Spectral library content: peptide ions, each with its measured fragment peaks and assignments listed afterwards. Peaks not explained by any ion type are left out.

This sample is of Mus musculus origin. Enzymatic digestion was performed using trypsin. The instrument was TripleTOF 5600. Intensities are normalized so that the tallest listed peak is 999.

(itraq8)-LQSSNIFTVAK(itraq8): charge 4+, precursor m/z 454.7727
101.072 <87> immonium Q
305.212 <454> whole tag
390.303 <152> a1
418.295 <999> b1
451.318 <721> y1
522.352 <375> y2
546.355 <269> b2
621.416 <86> y3
633.396 <79> b3
703.396 <80> b4-NH3
722.473 <98> y4
816.443 <181> b5-H2O
834.462 <486> b5
947.535 <83> b6
Estimated probability: 99%